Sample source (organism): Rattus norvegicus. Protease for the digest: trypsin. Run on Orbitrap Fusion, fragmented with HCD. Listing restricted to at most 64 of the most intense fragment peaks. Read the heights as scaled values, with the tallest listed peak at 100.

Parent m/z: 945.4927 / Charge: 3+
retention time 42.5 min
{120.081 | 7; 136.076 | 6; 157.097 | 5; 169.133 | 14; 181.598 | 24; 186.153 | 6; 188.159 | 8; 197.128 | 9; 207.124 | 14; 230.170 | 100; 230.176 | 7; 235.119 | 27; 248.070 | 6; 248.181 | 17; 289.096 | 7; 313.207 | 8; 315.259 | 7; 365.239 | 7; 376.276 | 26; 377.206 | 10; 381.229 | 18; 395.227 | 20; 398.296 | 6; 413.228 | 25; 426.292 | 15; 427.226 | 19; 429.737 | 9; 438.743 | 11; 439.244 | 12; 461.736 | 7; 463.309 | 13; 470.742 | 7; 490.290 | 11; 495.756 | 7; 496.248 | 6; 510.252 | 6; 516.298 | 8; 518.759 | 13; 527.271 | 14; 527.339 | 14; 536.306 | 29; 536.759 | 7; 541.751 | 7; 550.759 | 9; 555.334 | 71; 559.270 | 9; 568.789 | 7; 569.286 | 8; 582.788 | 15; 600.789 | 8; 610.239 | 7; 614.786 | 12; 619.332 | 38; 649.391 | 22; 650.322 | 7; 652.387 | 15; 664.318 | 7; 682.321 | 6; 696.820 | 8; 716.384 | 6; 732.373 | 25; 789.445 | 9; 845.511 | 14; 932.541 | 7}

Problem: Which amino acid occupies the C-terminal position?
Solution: Lysine (K).

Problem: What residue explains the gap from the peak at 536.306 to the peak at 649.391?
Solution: They sit 113.085 apart, and that matches leucine or isoleucine (L/I) (residue mass 113.084).

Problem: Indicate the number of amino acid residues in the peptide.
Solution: It contains 20 residues.

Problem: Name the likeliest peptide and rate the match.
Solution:
1. [TMT6plex]-M[Oxidation]LEPHSC[Carbamidomethyl]QYILGVESPVIC[Carbamidomethyl]K[TMT6plex], probability 99%

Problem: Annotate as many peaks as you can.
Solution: y1 376.276 | y2 536.306 | y3 649.391 | y5 845.511 | y6 932.541 | b1 377.206 | b2 490.290 | b3 619.332 | b4 716.384 | b5++ 427.226 | b6++ 470.742 | b7++ 550.759 | b8++ 614.786 | b2-CH4SO 426.292 | b3-CH4SO 555.334 | b4-CH4SO 652.387 | b5-CH4SO 789.445 | b6-H2O++ 461.736 | b7-H2O++ 541.751 | int(PHSC[Carbamidomethyl]Q) 610.239 | imm. Y 136.076 | tag ion 230.170

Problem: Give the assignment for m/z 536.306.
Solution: m/z 536.306 corresponds to y2, i.e. the last 2 residues (CK), charge 1+.

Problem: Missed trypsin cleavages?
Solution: No.